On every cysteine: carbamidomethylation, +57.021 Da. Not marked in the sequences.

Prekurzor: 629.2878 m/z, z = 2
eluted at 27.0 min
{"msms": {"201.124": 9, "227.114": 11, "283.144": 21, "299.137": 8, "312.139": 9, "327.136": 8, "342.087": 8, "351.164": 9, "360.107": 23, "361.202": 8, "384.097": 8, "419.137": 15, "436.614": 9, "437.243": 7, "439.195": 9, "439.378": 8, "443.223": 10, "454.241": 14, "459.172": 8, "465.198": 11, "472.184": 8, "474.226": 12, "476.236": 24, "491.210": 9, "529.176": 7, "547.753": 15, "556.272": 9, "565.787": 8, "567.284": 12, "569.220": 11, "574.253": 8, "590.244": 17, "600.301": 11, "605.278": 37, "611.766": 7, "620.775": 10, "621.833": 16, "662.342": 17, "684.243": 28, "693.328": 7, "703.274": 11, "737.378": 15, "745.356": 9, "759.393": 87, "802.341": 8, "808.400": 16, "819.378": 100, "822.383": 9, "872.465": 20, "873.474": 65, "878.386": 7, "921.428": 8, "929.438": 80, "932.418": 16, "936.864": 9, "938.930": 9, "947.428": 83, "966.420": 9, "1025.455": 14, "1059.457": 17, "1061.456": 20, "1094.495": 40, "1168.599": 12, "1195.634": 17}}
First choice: YFQDVEDDVK
Confidence: confident
Mods: none | Molecular formula: C56H80N12O21 | Calculated mass: 1256.5561 Da | Matched intensity: 39% | Bonds covered: 6 of 9 | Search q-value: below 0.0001 | Protein match: Inosine-5'-monophosphate dehydrogenase (guaB, A0A1M7C5P0) | Protein positions: 405-414 | Protein's organism: Flavobacterium johnsoniae
Peak assignments:
y7: 819.378
y8: 947.428
y8-18: 929.438
y9: 1094.495
y5: 605.278
y4: 476.236
a2: 283.144
y9^2: 547.753
y8^2: 474.226
precursor-17^2: 620.775
b3: 439.195
y3: 361.202
y7-17: 802.341
internal DVED: 459.172

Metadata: The biological material was derived from Flavobacterium johnsoniae. Proteins were subjected to digestion with trypsin. Instrument of acquisition: timsTOF Pro.